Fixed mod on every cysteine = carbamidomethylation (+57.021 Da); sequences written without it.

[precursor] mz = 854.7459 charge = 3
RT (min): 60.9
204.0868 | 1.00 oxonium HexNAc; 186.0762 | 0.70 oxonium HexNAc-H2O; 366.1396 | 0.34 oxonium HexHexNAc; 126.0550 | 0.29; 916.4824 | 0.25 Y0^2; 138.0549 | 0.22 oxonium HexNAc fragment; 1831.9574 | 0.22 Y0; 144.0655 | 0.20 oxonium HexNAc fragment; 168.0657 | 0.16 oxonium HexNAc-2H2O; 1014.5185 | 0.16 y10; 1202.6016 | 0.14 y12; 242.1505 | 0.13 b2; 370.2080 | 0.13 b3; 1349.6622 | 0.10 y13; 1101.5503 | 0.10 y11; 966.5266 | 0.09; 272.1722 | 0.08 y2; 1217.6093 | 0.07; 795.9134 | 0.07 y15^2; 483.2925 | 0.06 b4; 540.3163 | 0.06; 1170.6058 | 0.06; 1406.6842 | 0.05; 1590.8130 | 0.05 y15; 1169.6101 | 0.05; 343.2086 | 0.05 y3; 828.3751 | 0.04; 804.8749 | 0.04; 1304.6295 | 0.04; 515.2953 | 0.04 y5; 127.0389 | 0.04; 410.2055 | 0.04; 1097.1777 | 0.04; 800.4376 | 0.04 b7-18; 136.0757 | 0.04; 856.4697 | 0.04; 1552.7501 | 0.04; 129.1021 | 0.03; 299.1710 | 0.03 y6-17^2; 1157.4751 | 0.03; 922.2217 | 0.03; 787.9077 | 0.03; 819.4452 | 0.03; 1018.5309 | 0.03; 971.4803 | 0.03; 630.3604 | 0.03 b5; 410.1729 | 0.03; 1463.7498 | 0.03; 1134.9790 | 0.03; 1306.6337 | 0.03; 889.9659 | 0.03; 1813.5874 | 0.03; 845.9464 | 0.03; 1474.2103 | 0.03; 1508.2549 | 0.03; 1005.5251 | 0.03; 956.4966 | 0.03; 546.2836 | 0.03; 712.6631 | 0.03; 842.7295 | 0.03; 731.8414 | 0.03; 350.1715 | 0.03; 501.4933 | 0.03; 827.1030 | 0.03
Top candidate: IQQLFTSPESSVTAAPR with O-linked sugar of composition HexNAc2Hex2 (+730.264 Da); the site is not settled (0.90)
Precursor neutral mass: 2561.216 Da

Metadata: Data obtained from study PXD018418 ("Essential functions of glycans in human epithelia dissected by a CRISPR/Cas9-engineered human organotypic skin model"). Sampled organism(s): Homo sapiens. Recorded for this sample: run type: fraction series; strain: N/TERT-1 keratinocytes; material: cells; medium: Keratinocyte Serum-free Medium; extract: Jacalin LWAC O-GalNAc glycopeptide enrichment after neuraminidase; fraction: high pH fraction 3. For digestion, trypsin was used. The instrument used was Orbitrap Fusion Lumos.